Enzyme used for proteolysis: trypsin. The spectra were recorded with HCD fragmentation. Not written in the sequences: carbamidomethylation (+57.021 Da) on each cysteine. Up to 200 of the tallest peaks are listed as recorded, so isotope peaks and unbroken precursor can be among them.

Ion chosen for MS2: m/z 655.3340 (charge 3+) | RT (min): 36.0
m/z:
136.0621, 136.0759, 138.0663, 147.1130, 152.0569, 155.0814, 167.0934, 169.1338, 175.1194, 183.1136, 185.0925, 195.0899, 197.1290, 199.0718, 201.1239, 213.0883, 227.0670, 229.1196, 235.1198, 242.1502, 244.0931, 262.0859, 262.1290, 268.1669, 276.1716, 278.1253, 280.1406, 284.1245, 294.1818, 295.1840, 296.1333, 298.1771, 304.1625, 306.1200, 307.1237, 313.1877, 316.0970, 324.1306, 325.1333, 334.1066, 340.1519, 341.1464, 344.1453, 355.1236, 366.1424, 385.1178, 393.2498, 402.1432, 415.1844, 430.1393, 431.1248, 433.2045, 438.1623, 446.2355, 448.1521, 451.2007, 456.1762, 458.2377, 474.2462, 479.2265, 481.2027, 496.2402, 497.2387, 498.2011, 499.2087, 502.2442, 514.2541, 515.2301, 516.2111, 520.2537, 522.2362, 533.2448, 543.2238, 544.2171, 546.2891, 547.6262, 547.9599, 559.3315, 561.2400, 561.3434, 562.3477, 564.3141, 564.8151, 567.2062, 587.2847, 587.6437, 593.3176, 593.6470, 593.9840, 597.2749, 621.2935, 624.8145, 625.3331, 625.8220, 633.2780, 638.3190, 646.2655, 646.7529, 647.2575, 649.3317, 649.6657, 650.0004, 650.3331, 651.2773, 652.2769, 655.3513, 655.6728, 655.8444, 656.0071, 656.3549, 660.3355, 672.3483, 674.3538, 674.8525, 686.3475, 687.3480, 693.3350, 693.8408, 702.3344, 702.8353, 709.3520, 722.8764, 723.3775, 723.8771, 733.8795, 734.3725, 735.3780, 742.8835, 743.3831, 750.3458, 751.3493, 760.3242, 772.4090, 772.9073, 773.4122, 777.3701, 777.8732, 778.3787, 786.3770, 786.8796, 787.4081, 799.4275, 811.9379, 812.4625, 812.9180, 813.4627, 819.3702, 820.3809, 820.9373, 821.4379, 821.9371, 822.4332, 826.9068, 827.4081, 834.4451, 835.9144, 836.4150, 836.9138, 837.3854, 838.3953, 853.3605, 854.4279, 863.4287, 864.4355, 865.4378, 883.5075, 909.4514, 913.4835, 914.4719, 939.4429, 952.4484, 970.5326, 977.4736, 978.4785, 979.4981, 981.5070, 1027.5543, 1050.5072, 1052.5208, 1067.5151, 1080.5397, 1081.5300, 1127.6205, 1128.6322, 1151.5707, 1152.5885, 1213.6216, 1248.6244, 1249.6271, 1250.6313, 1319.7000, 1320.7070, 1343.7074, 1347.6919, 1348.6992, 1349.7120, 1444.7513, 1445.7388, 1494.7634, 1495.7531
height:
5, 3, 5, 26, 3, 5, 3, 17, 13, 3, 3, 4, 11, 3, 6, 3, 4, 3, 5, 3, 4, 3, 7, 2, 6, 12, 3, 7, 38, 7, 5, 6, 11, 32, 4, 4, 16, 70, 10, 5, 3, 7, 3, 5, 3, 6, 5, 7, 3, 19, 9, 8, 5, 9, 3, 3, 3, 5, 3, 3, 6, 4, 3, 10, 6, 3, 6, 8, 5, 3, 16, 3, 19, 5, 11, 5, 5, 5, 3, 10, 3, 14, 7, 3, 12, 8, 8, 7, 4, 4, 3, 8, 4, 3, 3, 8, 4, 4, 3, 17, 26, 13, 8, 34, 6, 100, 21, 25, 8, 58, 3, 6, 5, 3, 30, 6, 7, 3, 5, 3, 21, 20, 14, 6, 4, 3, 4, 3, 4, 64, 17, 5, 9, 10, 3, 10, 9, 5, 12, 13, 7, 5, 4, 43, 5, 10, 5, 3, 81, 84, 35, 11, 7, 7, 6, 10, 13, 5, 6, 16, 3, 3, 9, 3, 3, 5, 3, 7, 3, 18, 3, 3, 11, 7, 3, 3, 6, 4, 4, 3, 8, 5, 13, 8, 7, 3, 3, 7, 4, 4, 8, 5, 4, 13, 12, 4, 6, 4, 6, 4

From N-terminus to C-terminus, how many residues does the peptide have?
Residue count: 18.

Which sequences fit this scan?
EGHPVTSEPSRPEPAVFK (near certain)

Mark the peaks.
147.1130 y1; 197.1290 y3++; 268.1669 int PAV; 276.1716 y2-H2O; 294.1818 y2; 295.1840 y2 isotope; 296.1333 a3; 298.1771 int PVT; 306.1200 b3-H2O; 307.1237 b3-H2O isotope; 324.1306 b3; 325.1333 b3 isotope; 393.2498 y3; 415.1844 int TSEP; 502.2442 b5-H2O; 514.2541 int PVTSE; 520.2537 b5; 547.6262 y15+++; 547.9599 y15+++ isotope; 561.3434 y5; 562.3477 y5 isotope; 564.3141 y10++; 564.8151 y10++ isotope; 593.3176 y16+++; 593.6470 y16+++ isotope; 593.9840 y16+++ 2nd isotope; 621.2935 b6; 649.3317 precursor-H2O+++; 649.6657 precursor-NH3+++; 650.0004 precursor-NH3+++ isotope; 650.3331 precursor-NH3+++ 2nd isotope; 672.3483 y12++; 693.3350 b13-H2O++; 693.8408 b13-H2O++ isotope; 702.3344 b13++; 702.8353 b13++ isotope; 722.8764 y13++; 723.3775 y13++ isotope; 723.8771 y13++ 2nd isotope; 772.4090 y14++; 772.9073 y14++ isotope; 773.4122 y14++ 2nd isotope; 777.3701 b15-H2O++; 777.8732 b15-H2O++ isotope; 778.3787 b15-H2O++ 2nd isotope; 786.3770 b15++; 786.8796 b15++ isotope; 811.9379 y15-H2O++; 819.3702 b8-H2O; 820.3809 b8-H2O isotope; 820.9373 y15++; 821.4379 y15++ isotope; 821.9371 y15++ 2nd isotope; 822.4332 y15++ 3rd isotope; 826.9068 b16-H2O++; 827.4081 b16-H2O++ isotope; 835.9144 b16++; 836.4150 b16++ isotope; 836.9138 b16++ 2nd isotope; 909.4514 b17++; 1127.6205 y10; 1128.6322 y10 isotope; 1343.7074 y12; 1444.7513 y13
Probably co-isolated: EDQTEYLEER/2 at m/z 656.29, with 175.1194 y1; 304.1625 y2; 433.2045 y3; 546.2891 y4; 709.3520 y5; 838.3953 y6; 939.4429 y7